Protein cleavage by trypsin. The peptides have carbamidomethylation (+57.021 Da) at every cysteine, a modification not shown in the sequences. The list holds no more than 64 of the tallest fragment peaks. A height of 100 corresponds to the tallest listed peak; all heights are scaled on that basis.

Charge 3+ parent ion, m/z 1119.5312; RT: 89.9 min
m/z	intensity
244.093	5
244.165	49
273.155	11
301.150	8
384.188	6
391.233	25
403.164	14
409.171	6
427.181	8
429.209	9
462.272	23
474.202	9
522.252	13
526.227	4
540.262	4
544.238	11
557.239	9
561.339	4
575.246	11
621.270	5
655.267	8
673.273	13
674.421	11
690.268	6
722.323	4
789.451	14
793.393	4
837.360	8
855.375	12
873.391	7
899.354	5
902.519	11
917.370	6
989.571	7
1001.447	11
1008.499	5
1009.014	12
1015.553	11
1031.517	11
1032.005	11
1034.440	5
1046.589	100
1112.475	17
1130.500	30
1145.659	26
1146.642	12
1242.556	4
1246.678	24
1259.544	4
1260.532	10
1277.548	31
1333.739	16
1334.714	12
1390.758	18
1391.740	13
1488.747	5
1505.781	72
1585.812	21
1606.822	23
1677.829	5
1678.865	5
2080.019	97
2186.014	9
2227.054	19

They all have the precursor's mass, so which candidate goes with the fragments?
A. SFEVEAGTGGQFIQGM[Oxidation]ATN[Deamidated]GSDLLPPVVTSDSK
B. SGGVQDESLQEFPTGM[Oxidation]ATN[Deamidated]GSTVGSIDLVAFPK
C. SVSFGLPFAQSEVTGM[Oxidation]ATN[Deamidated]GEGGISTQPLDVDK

(B)

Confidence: probable
Explained peaks: y2 (244.165), y3 (391.233), y4 (462.272), y5 (561.339), y6 (674.421), y7 (789.451), y8 (902.519), y9 (989.571), y10 (1046.589), y11 (1145.659), y13 (1333.739), y14 (1390.758), y15 (1505.781), y16 (1606.822), y21 (2080.019), y22 (2227.054), b4 (301.150), b5 (429.209), b6 (544.238), b7 (673.273), b9 (873.391), b10 (1001.447), b11 (1130.500), b12 (1277.548), y15-17 (1488.747), y21-18^2 (1031.517), y21-17^2 (1032.005), b6-18 (526.227), b7-18 (655.267), b9-18 (855.375), b11-18 (1112.475), b12-18 (1259.544), b12-17 (1260.532), a4 (273.155), internal QD (244.093), internal PTGM[Oxidation] (403.164), internal PTGM[Oxidation]A (474.202), internal PTGM[Oxidation]AT (575.246)